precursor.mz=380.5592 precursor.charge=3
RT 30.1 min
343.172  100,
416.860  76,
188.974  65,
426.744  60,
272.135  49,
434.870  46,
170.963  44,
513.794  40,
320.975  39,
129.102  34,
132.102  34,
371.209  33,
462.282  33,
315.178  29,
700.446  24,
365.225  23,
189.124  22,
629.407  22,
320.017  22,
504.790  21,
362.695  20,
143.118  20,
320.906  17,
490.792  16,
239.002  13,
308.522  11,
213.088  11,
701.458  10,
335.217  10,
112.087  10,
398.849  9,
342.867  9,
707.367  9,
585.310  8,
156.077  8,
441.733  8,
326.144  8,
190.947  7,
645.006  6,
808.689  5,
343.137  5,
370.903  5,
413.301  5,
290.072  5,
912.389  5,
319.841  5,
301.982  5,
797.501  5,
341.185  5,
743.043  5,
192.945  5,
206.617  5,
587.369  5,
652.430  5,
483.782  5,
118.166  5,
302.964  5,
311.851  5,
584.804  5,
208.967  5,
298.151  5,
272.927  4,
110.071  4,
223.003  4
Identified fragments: y_1 = 132.10, y_2 = 189.12, y_6 = 629.41, y_7 = 700.45, y_8 = 797.50, b_2 = 272.14, b_3 = 343.17, b_7²⁺ = 362.70, b_8²⁺ = 426.74, b_10²⁺ = 504.79, b_3-NH3 = 326.14, a_3 = 315.18, imm. R-NH3 = 112.09
Possible sequences: {"RDAPAGRKVGL": "very strong, 99%"}
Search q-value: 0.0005
From protein: Large ribosomal subunit protein uL2 (RPL8, P62917)
Species: Homo sapiens
Residues the ladder does not order: R1-D2, G6-R7

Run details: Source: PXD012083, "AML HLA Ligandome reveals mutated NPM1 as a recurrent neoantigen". Sample species: Homo sapiens. Conditions of this sample: material: peripheral blood mononuclear cells; clinical group: acute myeloid leukemia; extract: HLA-bound peptides (immunoprecipitation). Measurement was carried out with no protease digestion. The fragmentation method was HCD.